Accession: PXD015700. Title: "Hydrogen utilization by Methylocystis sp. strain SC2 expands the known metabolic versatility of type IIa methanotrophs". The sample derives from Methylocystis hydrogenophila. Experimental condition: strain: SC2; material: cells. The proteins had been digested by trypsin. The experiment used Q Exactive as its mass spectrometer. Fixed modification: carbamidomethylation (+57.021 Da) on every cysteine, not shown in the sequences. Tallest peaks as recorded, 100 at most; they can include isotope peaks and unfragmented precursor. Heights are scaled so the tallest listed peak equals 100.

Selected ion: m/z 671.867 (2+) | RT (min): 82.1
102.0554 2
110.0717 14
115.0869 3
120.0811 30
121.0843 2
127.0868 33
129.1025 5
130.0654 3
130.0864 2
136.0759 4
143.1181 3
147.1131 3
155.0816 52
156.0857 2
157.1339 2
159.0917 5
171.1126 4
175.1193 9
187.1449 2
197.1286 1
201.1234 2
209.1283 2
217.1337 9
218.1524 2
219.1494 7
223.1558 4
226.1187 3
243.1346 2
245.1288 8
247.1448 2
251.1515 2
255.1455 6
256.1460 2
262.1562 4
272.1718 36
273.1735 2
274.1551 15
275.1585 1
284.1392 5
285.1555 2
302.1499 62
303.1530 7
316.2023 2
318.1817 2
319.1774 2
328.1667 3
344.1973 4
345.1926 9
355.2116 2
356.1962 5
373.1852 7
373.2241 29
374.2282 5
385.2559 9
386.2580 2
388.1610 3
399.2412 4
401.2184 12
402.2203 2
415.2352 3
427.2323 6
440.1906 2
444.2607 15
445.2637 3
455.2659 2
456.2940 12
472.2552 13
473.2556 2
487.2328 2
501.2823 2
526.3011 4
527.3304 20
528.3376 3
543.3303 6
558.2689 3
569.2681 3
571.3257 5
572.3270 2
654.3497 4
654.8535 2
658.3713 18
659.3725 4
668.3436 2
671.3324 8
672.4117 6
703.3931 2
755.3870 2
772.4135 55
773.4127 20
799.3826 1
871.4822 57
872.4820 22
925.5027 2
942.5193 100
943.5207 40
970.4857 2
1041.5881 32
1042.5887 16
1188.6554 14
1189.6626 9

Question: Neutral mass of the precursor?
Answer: 1341.719 Da, where the mass equals 2 times (m/z − 1.00728).

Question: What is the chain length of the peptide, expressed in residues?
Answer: 13 residues long.

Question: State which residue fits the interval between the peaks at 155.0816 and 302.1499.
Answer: The gap is 147.0683, which matches phenylalanine (F), residue mass 147.0684.

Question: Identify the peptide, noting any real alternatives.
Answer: GPFVAVNMAAIPR 99%

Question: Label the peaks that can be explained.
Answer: 120.0811 imm. F, 121.0843 imm. F M+1, 127.0868 a2, 143.1181 int. VA-CO, 155.0816 b2, 156.0857 b2 M+1, 171.1126 int. VA, 175.1193 y1, 217.1337 int. PF-CO, 219.1494 int. FV-CO, 245.1288 int. PF, 247.1448 int. FV, 255.1455 y2-NH3, 256.1460 y2-NH3 M+1, 272.1718 y2, 273.1735 y2 M+1, 274.1551 a3, 275.1585 a3 M+1, 284.1392 b3-H2O, 285.1555 int. AVN, 302.1499 b3, 303.1530 b3 M+1, 318.1817 int. FVA, 344.1973 int. PFV, 373.2241 a4, 374.2282 a4 M+1, 385.2559 y3, 386.2580 y3 M+1, 401.2184 b4, 402.2203 b4 M+1, 415.2352 int. PFVA, 444.2607 a5, 445.2637 a5 M+1, 456.2940 y4, 472.2552 b5, 473.2556 b5 M+1, 527.3304 y5, 528.3376 y5 M+1, 543.3303 a6, 571.3257 b6, 572.3270 b6 M+1, 658.3713 y6, 659.3725 y6 M+1, 668.3436 b7-NH3, 755.3870 y7-NH3, 772.4135 y7, 773.4127 y7 M+1, 799.3826 b8-NH3, 871.4822 y8, 872.4820 y8 M+1, 942.5193 y9, 943.5207 y9 M+1, 1041.5881 y10, 1042.5887 y10 M+1, 1188.6554 y11, 1189.6626 y11 M+1

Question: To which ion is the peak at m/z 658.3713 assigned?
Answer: m/z 658.3713 is identified as y6, representing the last 6 residues (MAAIPR), charge 1+.

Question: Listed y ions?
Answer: y1, y2, y3, y4, y5, y6, y7, y8, y9, y10 and y11.

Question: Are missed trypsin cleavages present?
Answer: Count: 0.